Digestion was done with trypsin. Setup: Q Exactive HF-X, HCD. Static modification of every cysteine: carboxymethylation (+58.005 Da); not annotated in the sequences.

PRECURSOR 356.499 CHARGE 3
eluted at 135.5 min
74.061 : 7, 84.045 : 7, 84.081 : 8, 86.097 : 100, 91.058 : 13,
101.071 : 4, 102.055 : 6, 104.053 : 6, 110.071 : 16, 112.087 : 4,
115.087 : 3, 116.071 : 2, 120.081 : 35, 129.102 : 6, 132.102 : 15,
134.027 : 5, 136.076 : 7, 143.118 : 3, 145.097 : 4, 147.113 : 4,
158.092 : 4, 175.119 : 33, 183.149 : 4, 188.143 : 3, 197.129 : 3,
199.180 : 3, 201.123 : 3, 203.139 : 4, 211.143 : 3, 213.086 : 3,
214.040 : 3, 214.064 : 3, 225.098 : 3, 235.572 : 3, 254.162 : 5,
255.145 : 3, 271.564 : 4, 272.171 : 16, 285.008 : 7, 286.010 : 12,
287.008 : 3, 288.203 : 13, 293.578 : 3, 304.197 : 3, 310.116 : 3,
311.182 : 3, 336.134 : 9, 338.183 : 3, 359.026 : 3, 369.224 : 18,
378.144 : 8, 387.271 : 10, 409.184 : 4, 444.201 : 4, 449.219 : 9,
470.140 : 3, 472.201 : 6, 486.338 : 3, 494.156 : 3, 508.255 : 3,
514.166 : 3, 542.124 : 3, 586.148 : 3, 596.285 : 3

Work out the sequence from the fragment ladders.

The 3+ precursor ion, m/z 356.499, has neutral mass 1066.475 Da.

y ladder, starting at 19.018 for water plus a proton, read from the C-terminus:
y1 175.119: +156.101 = R
y2 336.134: +161.015 = C(+58.01)
y3 449.219: +113.085 = L/I
y4 596.285: +147.066 = F
From: last y ion; to: whole peptide (MH+); difference: 471.20 = a stretch of undetermined residues

The b series is read from the N-terminus and starts from a proton (1.007):
b2 254.162: +253.155 = a gap that fits P + R (order open)
b3 311.182: +57.020 = G
b4 472.201: +161.019 = C(+58.01)

So far the sequence reads [253.155]GCFLCR, with masses in place of the unread parts. Mass does not tell L from I, so L stands for either.

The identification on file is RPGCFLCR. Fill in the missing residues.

RP accounts for the 253.155 gap (calc. 253.154).
Total: 1066.469 Da calculated, 1066.475 Da from the precursor.

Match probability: 90%
What each peak is:
Imm-L/I: 86.097
Imm-R-NH3: 112.087
Imm-F: 120.081
y1-NH3: 158.092
y1: 175.119
b2: 254.162
b3: 311.182
y2: 336.134
a4: 444.201
y3: 449.219
b4: 472.201
y4: 596.285